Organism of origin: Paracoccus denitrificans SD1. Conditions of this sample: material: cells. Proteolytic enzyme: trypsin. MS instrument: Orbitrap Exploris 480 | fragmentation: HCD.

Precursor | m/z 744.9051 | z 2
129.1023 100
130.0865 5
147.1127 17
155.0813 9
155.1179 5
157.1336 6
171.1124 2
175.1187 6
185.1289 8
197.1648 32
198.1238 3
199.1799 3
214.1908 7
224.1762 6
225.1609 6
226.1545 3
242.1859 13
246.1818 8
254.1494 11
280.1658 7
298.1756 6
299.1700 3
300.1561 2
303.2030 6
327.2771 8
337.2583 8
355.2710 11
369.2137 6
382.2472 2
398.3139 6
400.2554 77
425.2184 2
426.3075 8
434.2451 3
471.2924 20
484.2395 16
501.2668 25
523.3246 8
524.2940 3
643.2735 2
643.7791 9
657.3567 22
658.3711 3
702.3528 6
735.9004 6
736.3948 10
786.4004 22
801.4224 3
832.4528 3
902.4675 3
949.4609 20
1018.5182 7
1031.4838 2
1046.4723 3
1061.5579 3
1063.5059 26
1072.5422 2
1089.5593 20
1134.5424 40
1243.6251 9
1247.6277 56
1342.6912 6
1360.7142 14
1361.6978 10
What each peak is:
* 129.1023 = y1-H2O
* 130.0865 = y1-NH3
* 147.1127 = y1
* 155.0813 = int PG
* 157.1336 = int LA-CO
* 185.1289 = int LA
* 214.1908 = a2
* 224.1762 = b2-H2O
* 225.1609 = b2-NH3
* 242.1859 = b2
* 246.1818 = y2
* 254.1494 = int PGV
* 299.1700 = int LAN
* 303.2030 = y3
* 327.2771 = a3
* 337.2583 = b3-H2O
* 355.2710 = b3
* 382.2472 = y4-H2O
* 398.3139 = a4
* 400.2554 = y4
* 426.3075 = b4
* 471.2924 = y5
* 523.3246 = b5-NH3
* 657.3567 = y7
* 735.9004 = p-H2O²⁺
* 736.3948 = p-NH3²⁺
* 786.4004 = y8
* 832.4528 = b7
* 949.4609 = y9
* 1018.5182 = b9
* 1046.4723 = y10-NH3
* 1061.5579 = a10
* 1063.5059 = y10
* 1072.5422 = b10-NH3
* 1089.5593 = b10
* 1134.5424 = y11
* 1243.6251 = b12
* 1247.6277 = y12
* 1342.6912 = b13
* 1360.7142 = y13
First choice: KILANYEGEAPGVK
Est. probability: 99%
Monoisotopic mass: 1487.7984 Da | Bonds covered: 12 of 13 | Protein match: fructose-bisphosphate aldolase (Pden_1920, A1B3C0) | Location: 9-22 | Taxon: Paracoccus denitrificans | Precursor neutral mass: 1487.796 Da | Residues the ladder does not order: G8-E9